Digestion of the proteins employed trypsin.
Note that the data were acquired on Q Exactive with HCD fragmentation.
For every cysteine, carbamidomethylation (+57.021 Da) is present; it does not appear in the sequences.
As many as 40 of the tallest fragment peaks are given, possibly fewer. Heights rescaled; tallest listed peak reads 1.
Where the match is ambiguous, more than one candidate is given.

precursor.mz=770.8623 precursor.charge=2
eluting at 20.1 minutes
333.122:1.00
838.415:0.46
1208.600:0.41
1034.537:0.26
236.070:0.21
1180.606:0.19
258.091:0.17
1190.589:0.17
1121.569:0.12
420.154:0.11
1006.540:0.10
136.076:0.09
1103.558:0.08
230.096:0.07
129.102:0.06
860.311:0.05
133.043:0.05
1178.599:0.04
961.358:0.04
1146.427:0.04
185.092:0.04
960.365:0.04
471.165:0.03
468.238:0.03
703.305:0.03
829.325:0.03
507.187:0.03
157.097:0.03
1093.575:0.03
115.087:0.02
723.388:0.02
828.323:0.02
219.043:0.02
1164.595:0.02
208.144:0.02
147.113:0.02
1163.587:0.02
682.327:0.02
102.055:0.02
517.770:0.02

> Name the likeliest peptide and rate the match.
- GVAGPRGQDPVSSPCG, probability 0.99

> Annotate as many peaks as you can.
y2 (236.07) | y3 (333.12) | y4 (420.15) | y5 (507.19) | y7 (703.31) | b2 (157.10) | b8 (723.39) | b9 (838.42) | b10^2 (468.24) | b11 (1034.54) | b11^2 (517.77) | b12 (1121.57) | b13 (1208.60) | b12-H2O (1103.56) | b13-H2O (1190.59) | a2 (129.10) | a11 (1006.54) | a12 (1093.58) | a13 (1180.61) | internal SP (185.09) | internal PC-CO (230.10) | internal PC (258.09) | Imm-C(cam) (133.04)

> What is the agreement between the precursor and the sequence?
Referenced to the computed m/z of 770.8623, the error is 0.0 ppm.

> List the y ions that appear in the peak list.
y2, y3, y4, y5 and y7.

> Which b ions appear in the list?
b2, b8, b9, b10, b11, b12 and b13.

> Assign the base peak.
That's y3 at m/z 333.122, in other words the last 3 residues (PCG), charge 1+.